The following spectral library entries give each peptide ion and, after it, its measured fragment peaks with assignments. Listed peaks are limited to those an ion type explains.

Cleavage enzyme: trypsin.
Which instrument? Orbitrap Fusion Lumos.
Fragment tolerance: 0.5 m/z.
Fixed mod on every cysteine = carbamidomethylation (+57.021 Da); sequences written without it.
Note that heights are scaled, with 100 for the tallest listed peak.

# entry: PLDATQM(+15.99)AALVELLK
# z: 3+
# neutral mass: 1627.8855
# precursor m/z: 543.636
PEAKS
- 129.13 | 26 y1-H2O
- 147.07 | 30 y1
- 183.19 | 32 a2
- 187.11 | 15 y3^2
- 211.21 | 17 b2
- 298.21 | 17 a3
- 326.23 | 19 b3
- 373.22 | 18 y3
- 378.31 | 39 b7-H2O^2
- 387.37 | 100 b7^2
- 397.26 | 37 b4
- 484.31 | 15 y4-H2O
- 498.28 | 43 b5
- 502.33 | 35 y4
- 601.42 | 44 y5
- 602.39 | 17 y5 iso1
- 608.30 | 20 b6-H2O
- 626.29 | 40 b6
- 627.37 | 19 b6 iso1
- 714.49 | 74 y6
- 715.48 | 44 y6 iso1
- 785.50 | 45 y7
- 786.49 | 29 y7 iso1
- 856.60 | 35 y8
How sure: very strong

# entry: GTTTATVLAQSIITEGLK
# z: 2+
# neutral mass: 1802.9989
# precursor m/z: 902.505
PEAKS
- 129.09 | 33 y1-H2O
- 147.19 | 29 y1
- 159.08 | 25 b2
- 242.15 | 25 b3-H2O
- 317.21 | 28 y3
- 343.28 | 28 b4-H2O
- 414.23 | 35 b5-H2O
- 428.23 | 19 y4-H2O
- 446.33 | 26 y4
- 515.32 | 27 b6-H2O
- 547.31 | 55 y5
- 614.37 | 51 b7-H2O
- 660.46 | 38 y6
- 773.49 | 19 y7
- 860.55 | 43 y8
- 988.64 | 43 y9
- 1059.65 | 100 y10
- 1172.64 | 97 y11
- 1173.66 | 25 y11 iso1
- 1271.78 | 29 y12
- 1372.79 | 28 y13
How sure: very strong